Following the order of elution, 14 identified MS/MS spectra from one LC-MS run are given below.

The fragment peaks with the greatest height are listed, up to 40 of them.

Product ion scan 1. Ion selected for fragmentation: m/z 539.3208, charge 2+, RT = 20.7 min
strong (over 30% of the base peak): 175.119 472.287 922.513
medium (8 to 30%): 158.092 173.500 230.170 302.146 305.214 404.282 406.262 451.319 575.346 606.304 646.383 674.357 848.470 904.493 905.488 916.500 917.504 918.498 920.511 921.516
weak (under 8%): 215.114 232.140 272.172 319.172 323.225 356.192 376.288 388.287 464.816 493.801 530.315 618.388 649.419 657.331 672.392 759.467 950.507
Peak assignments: [(175.12, "y1 +R"), (232.14, "y2 +G"), (319.17, "y3 +S"), (674.36, "y8"), (404.28, "b1 +[+304.2071]-V"), (575.35, "b4 +GGG"), (646.38, "b5 +A"), (759.47, "b6 +L"), (158.09, "y1-NH3"), (215.11, "y2-NH3"), (302.15, "y3-NH3"), (657.33, "y8-NH3"), (376.29, "a1"), (618.39, "a5"), (530.32, "parent-H2O(2+)"), (305.21, "whole tag")]
Sequence: [+304.2071]-VGGGALSGR
P(correct): 99%
Modifications: a TMTpro tag on the N-terminus
Precursor mass error: +0.7 ppm
Cleavages seen: 6 of 8
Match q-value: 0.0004
Precursor neutral mass: 1076.627 Da
Residues whose order the peaks leave open: none

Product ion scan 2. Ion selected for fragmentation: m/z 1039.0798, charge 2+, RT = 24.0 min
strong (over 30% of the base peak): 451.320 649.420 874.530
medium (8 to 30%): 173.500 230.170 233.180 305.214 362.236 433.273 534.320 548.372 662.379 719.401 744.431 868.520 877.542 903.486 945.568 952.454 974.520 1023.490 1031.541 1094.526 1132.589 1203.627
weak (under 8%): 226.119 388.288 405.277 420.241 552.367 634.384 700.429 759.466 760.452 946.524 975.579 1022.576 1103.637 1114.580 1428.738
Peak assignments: [(451.32, "y1 +K[+304.2071]"), (552.37, "y2 +T"), (649.42, "y3 +P"), (874.53, "y5 +PQ"), (945.57, "y6 +A"), (1103.64, "y8 +GT"), (362.24, "b1 +[+304.2071]-G"), (433.27, "b2 +A"), (534.32, "b3 +T"), (662.38, "b4 +Q"), (719.40, "b5 +G"), (903.49, "b7 +PS"), (974.52, "b8 +A"), (1031.54, "b9 +G"), (1132.59, "b10 +T"), (1203.63, "b11 +A"), (1428.74, "b13 +PQ"), (759.47, "y4-H2O"), (760.45, "y4-NH3"), (1114.58, "b10-H2O"), (405.28, "a2"), (634.38, "a4"), (946.52, "a8"), (226.12, "int. PQ"), (305.21, "whole tag")]
Sequence: [+304.2071]-GATQGPSAGTAPQPTK[+304.2071]
P(correct): 99%
Modifications: a TMTpro tag on the N-terminus and a TMTpro tag on K16
Precursor mass error: -0.5 ppm
Cleavages seen: 13 of 15
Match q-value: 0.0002
Precursor neutral mass: 2076.145 Da
Residues whose order the peaks leave open: P6-S7, P12-Q13

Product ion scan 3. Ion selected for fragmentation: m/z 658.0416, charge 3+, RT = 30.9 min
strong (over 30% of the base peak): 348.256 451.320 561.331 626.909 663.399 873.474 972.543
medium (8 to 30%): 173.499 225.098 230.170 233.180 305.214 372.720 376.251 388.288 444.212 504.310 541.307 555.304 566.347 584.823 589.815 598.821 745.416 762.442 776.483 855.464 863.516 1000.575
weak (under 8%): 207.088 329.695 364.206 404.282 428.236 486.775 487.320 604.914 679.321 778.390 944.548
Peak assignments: [(451.32, "y1 +K[+304.2071]"), (566.35, "y2 +D"), (663.40, "y3 +P"), (776.48, "y4 +L"), (863.52, "y5 +S"), (1000.58, "y6 +H"), (376.25, "b1 +[+304.2071]-A"), (504.31, "b2 +Q"), (561.33, "b3 +G"), (745.42, "b5 +PS"), (873.47, "b6 +Q"), (972.54, "b7 +V"), (555.30, "b8(2+) +H"), (598.82, "b9(2+) +S"), (855.46, "b6-H2O"), (589.82, "b9-H2O(2+)"), (348.26, "a1"), (944.55, "a7"), (207.09, "int. HS-H2O"), (225.10, "int. HS"), (305.21, "whole tag")]
Sequence: [+304.2071]-AQGPSQVHSLPDK[+304.2071]
P(correct): 99%
Modifications: a TMTpro tag on the N-terminus and a TMTpro tag on K13
Precursor mass error: -0.3 ppm
Cleavages seen: 11 of 12
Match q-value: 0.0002
Precursor neutral mass: 1971.103 Da
Residues whose order the peaks leave open: P4-S5

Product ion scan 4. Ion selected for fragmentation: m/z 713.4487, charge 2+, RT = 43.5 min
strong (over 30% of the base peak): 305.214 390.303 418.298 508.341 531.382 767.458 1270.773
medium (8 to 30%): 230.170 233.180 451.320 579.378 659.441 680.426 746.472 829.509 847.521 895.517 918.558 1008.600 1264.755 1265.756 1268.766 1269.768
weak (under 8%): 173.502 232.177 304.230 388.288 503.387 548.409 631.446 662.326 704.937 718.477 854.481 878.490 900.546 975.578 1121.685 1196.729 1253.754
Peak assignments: [(451.32, "y1 +K[+304.2071]"), (508.34, "y2 +G"), (579.38, "y3 +A"), (680.43, "y4 +T"), (767.46, "y5 +S"), (895.52, "y6 +Q"), (1008.60, "y7 +L"), (418.30, "b1 +[+304.2071]-I"), (531.38, "b2 +L"), (659.44, "b3 +Q"), (746.47, "b4 +S"), (847.52, "b5 +T"), (918.56, "b6 +A"), (975.58, "b7 +G"), (878.49, "y6-NH3"), (829.51, "b5-H2O"), (900.55, "b6-H2O"), (390.30, "a1"), (503.39, "a2"), (631.45, "a3"), (718.48, "a4"), (704.94, "parent-NH3(2+)"), (305.21, "whole tag")]
Sequence: [+304.2071]-ILQSTAGK[+304.2071]
P(correct): 99%
Modifications: a TMTpro tag on the N-terminus and a TMTpro tag on K8
Precursor mass error: -1.4 ppm
Cleavages seen: 7 of 7
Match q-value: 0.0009
Precursor neutral mass: 1424.883 Da
Residues whose order the peaks leave open: none

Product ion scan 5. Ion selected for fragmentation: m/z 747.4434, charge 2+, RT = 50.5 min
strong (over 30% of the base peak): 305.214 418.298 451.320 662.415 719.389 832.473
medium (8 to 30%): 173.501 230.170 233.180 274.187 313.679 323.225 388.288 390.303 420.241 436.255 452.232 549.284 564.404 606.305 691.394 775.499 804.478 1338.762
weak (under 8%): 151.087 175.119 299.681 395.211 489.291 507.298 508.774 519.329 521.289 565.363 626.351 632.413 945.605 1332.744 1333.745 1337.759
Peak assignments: [(451.32, "y1 +K[+304.2071]"), (565.36, "y2 +N"), (662.42, "y3 +P"), (775.50, "y4 +L"), (945.61, "y6 +GL"), (420.24, "b1 +[+304.2071]-D"), (549.28, "b2 +E"), (606.31, "b3 +G"), (719.39, "b4 +L"), (832.47, "b5 +L"), (521.29, "a2"), (691.39, "a4"), (804.48, "a5"), (305.21, "whole tag")]
Sequence: [+304.2071]-DEGLLPNK[+304.2071]
P(correct): 99%
Modifications: a TMTpro tag on the N-terminus and a TMTpro tag on K8
Precursor mass error: -1.6 ppm
Cleavages seen: 7 of 7
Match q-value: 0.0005
Precursor neutral mass: 1492.872 Da
Residues whose order the peaks leave open: none

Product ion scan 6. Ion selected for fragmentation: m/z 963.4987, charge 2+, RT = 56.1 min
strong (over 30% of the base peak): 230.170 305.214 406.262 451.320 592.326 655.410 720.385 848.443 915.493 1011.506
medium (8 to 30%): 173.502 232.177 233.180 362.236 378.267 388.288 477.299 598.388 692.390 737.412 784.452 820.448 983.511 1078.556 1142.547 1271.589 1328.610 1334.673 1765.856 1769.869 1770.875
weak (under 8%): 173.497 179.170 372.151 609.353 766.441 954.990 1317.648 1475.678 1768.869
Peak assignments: [(451.32, "y1 +K[+304.2071]"), (598.39, "y2 +F"), (655.41, "y3 +G"), (784.45, "y4 +E"), (915.49, "y5 +M"), (1078.56, "y6 +Y"), (1334.67, "y8 +QQ"), (406.26, "b1 +[+304.2071]-T"), (477.30, "b2 +A"), (592.33, "b3 +D"), (720.39, "b4 +Q"), (848.44, "b5 +Q"), (1011.51, "b6 +Y"), (1142.55, "b7 +M"), (1271.59, "b8 +E"), (1328.61, "b9 +G"), (1475.68, "b10 +F"), (766.44, "y4-H2O"), (1317.65, "y8-NH3"), (378.27, "a1"), (692.39, "a4"), (820.45, "a5"), (983.51, "a6"), (954.99, "parent-NH3(2+)"), (372.15, "int. DQQ"), (305.21, "whole tag")]
Sequence: [+304.2071]-TADQQYMEGFK[+304.2071]
P(correct): 99%
Modifications: a TMTpro tag on the N-terminus and a TMTpro tag on K11
Precursor mass error: -1.1 ppm
Cleavages seen: 10 of 10
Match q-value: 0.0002
Precursor neutral mass: 1924.983 Da
Residues whose order the peaks leave open: none

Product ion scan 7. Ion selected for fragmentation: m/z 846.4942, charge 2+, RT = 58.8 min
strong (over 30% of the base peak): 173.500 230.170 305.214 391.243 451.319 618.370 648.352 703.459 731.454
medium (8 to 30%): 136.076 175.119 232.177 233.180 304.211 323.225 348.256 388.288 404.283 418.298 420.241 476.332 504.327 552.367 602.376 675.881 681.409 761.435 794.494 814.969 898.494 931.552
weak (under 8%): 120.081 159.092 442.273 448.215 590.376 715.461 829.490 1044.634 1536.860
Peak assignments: [(451.32, "y1 +K[+304.2071]"), (552.37, "y2 +T"), (681.41, "y3 +E"), (794.49, "y4 +L"), (931.55, "y5 +H"), (1044.63, "y6 +L"), (420.24, "b1 +[+304.2071]-D"), (648.35, "b3 +ID"), (761.44, "b4 +L"), (898.49, "b5 +H"), (305.21, "whole tag")]
Sequence: [+304.2071]-DIDLHLETK[+304.2071]
P(correct): 99%
Modifications: a TMTpro tag on the N-terminus and a TMTpro tag on K9
Precursor mass error: -0.7 ppm
Cleavages seen: 7 of 8
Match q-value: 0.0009
Precursor neutral mass: 1690.974 Da
Residues whose order the peaks leave open: I2-D3

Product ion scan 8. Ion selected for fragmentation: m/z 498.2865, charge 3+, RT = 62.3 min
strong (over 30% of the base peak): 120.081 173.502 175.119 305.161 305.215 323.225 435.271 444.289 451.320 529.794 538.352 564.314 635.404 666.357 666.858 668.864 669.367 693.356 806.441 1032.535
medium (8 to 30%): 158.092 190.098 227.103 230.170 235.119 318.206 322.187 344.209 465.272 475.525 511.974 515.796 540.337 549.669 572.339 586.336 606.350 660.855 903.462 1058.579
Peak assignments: [(175.12, "y1 +R"), (322.19, "y2 +F"), (435.27, "y3 +I"), (564.31, "y4 +E"), (693.36, "y5 +E"), (806.44, "y6 +L"), (1032.54, "y8 +PE"), (344.21, "b3(2+) +[+304.2071]-RPE"), (465.27, "b5(2+) +LE"), (1058.58, "b6 +E"), (529.79, "b6(2+)"), (586.34, "b7(2+) +I"), (158.09, "y1-NH3"), (305.16, "y2-NH3"), (227.10, "int. PE"), (120.08, "immonium F"), (305.22, "whole tag")]
Sequence: [+304.2071]-RPELEEIFR
P(correct): 99%
Modifications: a TMTpro tag on the N-terminus
Precursor mass error: +0.4 ppm
Cleavages seen: 7 of 8
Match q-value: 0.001
Precursor neutral mass: 1491.838 Da
Residues whose order the peaks leave open: P2-E3

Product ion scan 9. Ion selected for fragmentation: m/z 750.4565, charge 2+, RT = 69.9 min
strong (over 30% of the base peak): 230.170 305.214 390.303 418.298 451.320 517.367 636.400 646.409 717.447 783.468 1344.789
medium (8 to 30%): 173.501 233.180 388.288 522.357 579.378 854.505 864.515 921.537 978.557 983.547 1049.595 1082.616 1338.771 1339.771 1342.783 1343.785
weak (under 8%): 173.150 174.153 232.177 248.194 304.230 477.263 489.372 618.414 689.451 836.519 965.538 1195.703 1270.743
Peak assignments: [(451.32, "y1 +K[+304.2071]"), (522.36, "y2 +A"), (579.38, "y3 +G"), (636.40, "y4 +G"), (783.47, "y5 +F"), (854.51, "y6 +A"), (983.55, "y7 +E"), (1082.62, "y8 +V"), (418.30, "b1 +[+304.2071]-L"), (517.37, "b2 +V"), (646.41, "b3 +E"), (717.45, "b4 +A"), (864.52, "b5 +F"), (921.54, "b6 +G"), (978.56, "b7 +G"), (1049.60, "b8 +A"), (965.54, "y7-H2O"), (390.30, "a1"), (489.37, "a2"), (618.41, "a3"), (689.45, "a4"), (836.52, "a5"), (305.21, "whole tag")]
Sequence: [+304.2071]-LVEAFGGAK[+304.2071]
P(correct): 99%
Modifications: a TMTpro tag on the N-terminus and a TMTpro tag on K9
Precursor mass error: -1.3 ppm
Cleavages seen: 8 of 8
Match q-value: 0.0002
Precursor neutral mass: 1498.898 Da
Residues whose order the peaks leave open: none

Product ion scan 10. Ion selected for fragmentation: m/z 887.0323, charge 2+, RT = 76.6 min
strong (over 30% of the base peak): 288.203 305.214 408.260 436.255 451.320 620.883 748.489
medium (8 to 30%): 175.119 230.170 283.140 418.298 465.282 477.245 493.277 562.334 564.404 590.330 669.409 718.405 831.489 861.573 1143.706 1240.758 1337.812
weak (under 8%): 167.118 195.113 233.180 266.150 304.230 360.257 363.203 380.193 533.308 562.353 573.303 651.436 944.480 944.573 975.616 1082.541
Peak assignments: [(451.32, "y1 +K[+304.2071]"), (564.40, "y2 +L"), (651.44, "y3 +S"), (748.49, "y4 +P"), (861.57, "y5 +L"), (975.62, "y6 +N"), (1143.71, "y8 +PA"), (1240.76, "y9 +P"), (620.88, "y9(2+)"), (1337.81, "y10 +P"), (669.41, "y10(2+)"), (436.26, "b1 +[+304.2071]-M"), (533.31, "b2 +P"), (408.26, "a1"), (167.12, "int. PP-CO"), (195.11, "int. PP"), (266.15, "int. PPA"), (283.14, "int. PAN"), (363.20, "int. PPPA"), (380.19, "int. PPAN"), (477.25, "int. PPPAN"), (493.28, "int. PPANL"), (590.33, "int. PPPANL"), (305.21, "whole tag")]
Sequence: [+304.2071]-MPPPANLPSLK[+304.2071]
P(correct): 99%
Modifications: a TMTpro tag on the N-terminus and a TMTpro tag on K11
Precursor mass error: -0.9 ppm
Cleavages seen: 9 of 10
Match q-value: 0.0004
Precursor neutral mass: 1772.050 Da
Residues whose order the peaks leave open: P4-A5

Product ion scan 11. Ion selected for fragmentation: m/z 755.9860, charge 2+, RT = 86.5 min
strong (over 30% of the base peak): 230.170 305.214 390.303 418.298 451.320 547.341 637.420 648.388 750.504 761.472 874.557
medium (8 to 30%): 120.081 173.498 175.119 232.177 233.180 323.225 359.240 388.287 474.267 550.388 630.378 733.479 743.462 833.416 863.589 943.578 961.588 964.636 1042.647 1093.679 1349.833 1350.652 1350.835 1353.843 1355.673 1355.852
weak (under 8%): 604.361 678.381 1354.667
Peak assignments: [(451.32, "y1 +K[+304.2071]"), (550.39, "y2 +V"), (637.42, "y3 +S"), (750.50, "y4 +I"), (863.59, "y5 +I"), (964.64, "y6 +T"), (1093.68, "y7 +E"), (418.30, "b1 +[+304.2071]-I"), (547.34, "b2 +E"), (648.39, "b3 +T"), (761.47, "b4 +I"), (874.56, "b5 +I"), (961.59, "b6 +S"), (733.48, "y4-NH3"), (630.38, "b3-H2O"), (743.46, "b4-H2O"), (943.58, "b6-H2O"), (1042.65, "b7-H2O"), (390.30, "a1"), (305.21, "whole tag")]
Sequence: [+304.2071]-IETIISVK[+304.2071]
P(correct): 99%
Modifications: a TMTpro tag on the N-terminus and a TMTpro tag on K8
Precursor mass error: -3.5 ppm
Cleavages seen: 7 of 7
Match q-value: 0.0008
Precursor neutral mass: 1509.957 Da
Residues whose order the peaks leave open: none

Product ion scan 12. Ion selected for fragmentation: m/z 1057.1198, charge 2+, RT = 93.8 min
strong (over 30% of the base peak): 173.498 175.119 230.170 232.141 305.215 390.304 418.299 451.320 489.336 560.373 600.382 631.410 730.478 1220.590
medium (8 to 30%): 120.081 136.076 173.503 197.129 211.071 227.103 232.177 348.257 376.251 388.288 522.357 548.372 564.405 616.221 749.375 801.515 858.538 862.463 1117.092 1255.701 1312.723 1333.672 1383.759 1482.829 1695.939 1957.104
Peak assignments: [(175.12, "y1 +R"), (232.14, "y2 +G"), (1255.70, "y13"), (1312.72, "y14 +G"), (1383.76, "y15 +A"), (1482.83, "y16 +V"), (1695.94, "y19 +AAA"), (418.30, "b1 +[+304.2071]-L"), (489.34, "b2 +A"), (560.37, "b3 +A"), (631.41, "b4 +A"), (730.48, "b5 +V"), (801.52, "b6 +A"), (858.54, "b7 +G"), (390.30, "a1"), (305.22, "whole tag")]
Sequence: [+304.2071]-LAAAVAGPGGLTGLTLVDGR
P(correct): 90%
Modifications: a TMTpro tag on the N-terminus
Precursor mass error: +1.1 ppm
Cleavages seen: 9 of 19
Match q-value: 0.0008
Precursor neutral mass: 2112.225 Da
Residues whose order the peaks leave open: P8-D18

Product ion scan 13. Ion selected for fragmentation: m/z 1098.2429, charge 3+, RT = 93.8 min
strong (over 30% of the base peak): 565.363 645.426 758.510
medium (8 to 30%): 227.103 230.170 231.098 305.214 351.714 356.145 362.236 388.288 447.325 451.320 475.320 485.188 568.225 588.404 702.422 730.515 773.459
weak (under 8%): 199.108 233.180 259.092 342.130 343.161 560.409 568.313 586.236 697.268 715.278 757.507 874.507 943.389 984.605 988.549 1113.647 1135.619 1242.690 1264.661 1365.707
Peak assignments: [(451.32, "y1 +K[+304.2071]"), (565.36, "y2 +N"), (702.42, "y3 +H"), (351.71, "y3(2+)"), (773.46, "y4 +A"), (874.51, "y5 +T"), (988.55, "y6 +N"), (1135.62, "y7 +F"), (568.31, "y7(2+)"), (1264.66, "y8 +E"), (1365.71, "y9 +T"), (362.24, "b1 +[+304.2071]-G"), (475.32, "b2 +L"), (588.40, "b3 +L"), (645.43, "b4 +G"), (758.51, "b5 +L"), (984.61, "b7 +PE"), (1113.65, "b8 +E"), (1242.69, "b9 +E"), (447.33, "a2"), (560.41, "a3"), (730.52, "a5"), (199.11, "int. PE-CO"), (227.10, "int. PE"), (231.10, "int. ET"), (259.09, "int. EE"), (343.16, "int. LDN"), (356.15, "int. PEE"), (485.19, "int. PEEE"), (586.24, "int. PEEET"), (715.28, "int. PEEETE"), (305.21, "whole tag")]
Sequence: [+304.2071]-GLLGLPEEETELDNLTEFNTAHNK[+304.2071]
P(correct): 99%
Modifications: a TMTpro tag on the N-terminus and a TMTpro tag on K24
Precursor mass error: -1.6 ppm
Cleavages seen: 17 of 23
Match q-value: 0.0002
Precursor neutral mass: 3291.707 Da
Residues whose order the peaks leave open: P6-E7, T10-L15

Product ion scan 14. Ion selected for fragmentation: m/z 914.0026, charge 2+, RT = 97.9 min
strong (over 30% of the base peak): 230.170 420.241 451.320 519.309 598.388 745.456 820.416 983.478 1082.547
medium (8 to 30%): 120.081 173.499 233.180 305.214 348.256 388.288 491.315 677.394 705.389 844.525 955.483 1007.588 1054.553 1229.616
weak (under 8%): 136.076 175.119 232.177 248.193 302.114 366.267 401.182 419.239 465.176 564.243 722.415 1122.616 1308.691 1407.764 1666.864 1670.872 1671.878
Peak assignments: [(451.32, "y1 +K[+304.2071]"), (598.39, "y2 +F"), (745.46, "y3 +F"), (844.53, "y4 +V"), (1007.59, "y5 +Y"), (1122.62, "y6 +D"), (1308.69, "y7 +W"), (1407.76, "y8 +V"), (420.24, "b1 +[+304.2071]-D"), (519.31, "b2 +V"), (705.39, "b3 +W"), (820.42, "b4 +D"), (983.48, "b5 +Y"), (1082.55, "b6 +V"), (1229.62, "b7 +F"), (491.32, "a2"), (677.39, "a3"), (955.48, "a5"), (1054.55, "a6"), (302.11, "int. WD"), (401.18, "int. VWD"), (465.18, "int. WDY"), (564.24, "int. VWDY"), (120.08, "immonium F"), (136.08, "immonium Y"), (305.21, "whole tag")]
Sequence: [+304.2071]-DVWDYVFFK[+304.2071]
P(correct): 99%
Modifications: a TMTpro tag on the N-terminus and a TMTpro tag on K9
Precursor mass error: +0.4 ppm
Cleavages seen: 8 of 8
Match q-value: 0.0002
Precursor neutral mass: 1825.991 Da
Residues whose order the peaks leave open: none

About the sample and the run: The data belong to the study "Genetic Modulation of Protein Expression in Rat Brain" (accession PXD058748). Species: Rattus norvegicus. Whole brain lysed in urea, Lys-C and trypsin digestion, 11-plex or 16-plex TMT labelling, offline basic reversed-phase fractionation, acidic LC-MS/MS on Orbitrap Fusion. Experimental condition: material: whole brain. Proteolytic enzyme: trypsin. Instrument used: Orbitrap Fusion. Fragmentation used: HCD.